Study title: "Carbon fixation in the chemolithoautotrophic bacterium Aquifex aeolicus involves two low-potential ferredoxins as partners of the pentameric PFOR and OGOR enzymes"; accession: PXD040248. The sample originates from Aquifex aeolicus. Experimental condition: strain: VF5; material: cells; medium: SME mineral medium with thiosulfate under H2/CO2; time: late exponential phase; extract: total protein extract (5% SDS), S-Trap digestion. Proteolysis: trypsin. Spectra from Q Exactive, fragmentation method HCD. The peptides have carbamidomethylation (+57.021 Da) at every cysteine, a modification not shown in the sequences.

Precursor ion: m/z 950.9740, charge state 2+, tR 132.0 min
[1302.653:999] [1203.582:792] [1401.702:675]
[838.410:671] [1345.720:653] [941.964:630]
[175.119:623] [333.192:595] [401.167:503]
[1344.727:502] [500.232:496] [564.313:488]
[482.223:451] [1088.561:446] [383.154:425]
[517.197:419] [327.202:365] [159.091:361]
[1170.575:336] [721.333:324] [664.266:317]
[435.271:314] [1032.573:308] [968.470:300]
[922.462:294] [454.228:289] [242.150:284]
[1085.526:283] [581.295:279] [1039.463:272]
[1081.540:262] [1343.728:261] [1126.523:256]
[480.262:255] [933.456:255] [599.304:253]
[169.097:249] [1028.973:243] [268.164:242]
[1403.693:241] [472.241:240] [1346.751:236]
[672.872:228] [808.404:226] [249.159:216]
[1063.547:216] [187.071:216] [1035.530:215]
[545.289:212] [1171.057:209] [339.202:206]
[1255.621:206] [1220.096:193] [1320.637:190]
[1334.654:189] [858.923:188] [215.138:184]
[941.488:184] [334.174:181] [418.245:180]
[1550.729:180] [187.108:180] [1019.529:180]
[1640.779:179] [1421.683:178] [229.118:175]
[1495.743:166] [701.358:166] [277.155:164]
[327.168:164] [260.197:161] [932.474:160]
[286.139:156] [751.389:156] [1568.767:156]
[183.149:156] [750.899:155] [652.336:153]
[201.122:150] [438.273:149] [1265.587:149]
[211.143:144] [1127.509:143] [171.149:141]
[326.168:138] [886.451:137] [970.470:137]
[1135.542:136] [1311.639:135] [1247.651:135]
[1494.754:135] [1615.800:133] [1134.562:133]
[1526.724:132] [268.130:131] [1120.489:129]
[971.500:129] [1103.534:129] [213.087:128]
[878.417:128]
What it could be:
  EGVDVVVDHIGEATFWK | 0.99
Elemental formula: C87H129N21O27
Precursor error: -1.7 ppm
Share of listed intensity explained: 41%
Bond coverage: 13 of 16
From protein: Alcohol dehydrogenase (adh1, O67374)
Position in protein: 234-250
Taxon: Aquifex aeolicus
Interpreted peaks:
159.091: Imm-W
187.071: b2
268.130: b3-H2O
286.139: b3
333.192: y2
383.154: b4-H2O
401.167: b4
472.241: a5
480.262: y3
482.223: b5-H2O
500.232: b5
581.295: b6-H2O
599.304: b6
652.336: y5
701.358: y12++
750.899: y13++
808.404: y14++
838.410: y7
886.451: y16++
941.964: p-H2O++
1063.547: b10
1088.561: y9
1203.582: y10
1302.653: y11
1320.637: b13
1401.702: y12
1403.693: b14-H2O
1421.683: b14
1550.729: b15-H2O
1568.767: b15
1615.800: y14